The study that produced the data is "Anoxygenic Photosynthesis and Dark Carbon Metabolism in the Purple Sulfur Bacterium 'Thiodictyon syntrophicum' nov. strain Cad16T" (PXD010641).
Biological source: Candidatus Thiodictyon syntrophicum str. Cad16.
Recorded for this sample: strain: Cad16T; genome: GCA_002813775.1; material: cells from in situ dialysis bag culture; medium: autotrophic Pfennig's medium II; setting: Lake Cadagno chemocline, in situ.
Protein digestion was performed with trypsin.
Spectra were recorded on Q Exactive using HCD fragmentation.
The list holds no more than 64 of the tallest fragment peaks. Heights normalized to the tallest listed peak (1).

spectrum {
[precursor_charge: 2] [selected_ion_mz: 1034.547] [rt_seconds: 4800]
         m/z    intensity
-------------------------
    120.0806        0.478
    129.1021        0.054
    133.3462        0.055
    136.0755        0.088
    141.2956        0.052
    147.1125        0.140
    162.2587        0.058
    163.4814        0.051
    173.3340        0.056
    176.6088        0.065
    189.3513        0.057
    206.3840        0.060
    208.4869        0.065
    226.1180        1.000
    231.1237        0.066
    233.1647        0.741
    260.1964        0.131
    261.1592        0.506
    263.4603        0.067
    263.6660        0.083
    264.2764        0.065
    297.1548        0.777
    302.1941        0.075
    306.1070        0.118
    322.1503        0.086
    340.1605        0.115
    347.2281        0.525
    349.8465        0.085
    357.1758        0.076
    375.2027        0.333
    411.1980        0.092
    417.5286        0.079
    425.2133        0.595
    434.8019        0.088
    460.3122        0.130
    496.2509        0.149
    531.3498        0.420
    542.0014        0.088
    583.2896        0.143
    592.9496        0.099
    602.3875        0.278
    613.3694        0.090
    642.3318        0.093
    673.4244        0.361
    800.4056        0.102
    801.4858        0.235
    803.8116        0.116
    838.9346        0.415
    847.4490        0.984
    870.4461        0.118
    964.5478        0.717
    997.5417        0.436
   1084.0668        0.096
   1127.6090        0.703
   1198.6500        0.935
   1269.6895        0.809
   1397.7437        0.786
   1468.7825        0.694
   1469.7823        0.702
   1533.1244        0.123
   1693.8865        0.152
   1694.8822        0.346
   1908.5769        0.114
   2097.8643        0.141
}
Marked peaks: 147.11 [y1 +K] | 260.20 [y2 +L] | 347.23 [y3 +S] | 460.31 [y4 +I] | 531.35 [y5 +A] | 602.39 [y6 +A] | 673.42 [y7 +A] | 801.49 [y8 +Q] | 964.55 [y9 +Y] | 1127.61 [y10 +Y] | 1198.65 [y11 +A] | 1269.69 [y12 +A] | 1397.74 [y13 +Q] | 1468.78 [y14 +A] | 1693.89 [y16 +PQ] | 847.45 [y16(2+)] | 261.16 [b2 +FL] | 375.20 [b3 +N] | 870.45 [b8] | 129.10 [y1-H2O] | 838.93 [y16-NH3(2+)] | 583.29 [b5-NH3] | 233.16 [a2] | 226.12 [internal PQ] | 297.15 [internal PQA] | 340.16 [internal NPQ] | 411.20 [internal NPQA] | 425.21 [internal PQAQ] | 496.25 [internal PQAQA] | 120.08 [F immonium] | 136.08 [Y immonium] | 1469.78 [y14 M+1]
Top candidate: FLNPQAQAAYYQAAAISLK
Posterior probability: 0.99
Mods: none
Calculated mass: 2067.0789 Da
Explained intensity: 81%
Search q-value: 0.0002
Protein match: Porin domain-containing protein (THSYN_28225, A0A2K8UHC5)
Residues: 47-65
Protein's organism: Candidatus Thiodictyon
Observed mass: 2067.079 Da
Residues the ladder does not order: F1-L2, P4-Q5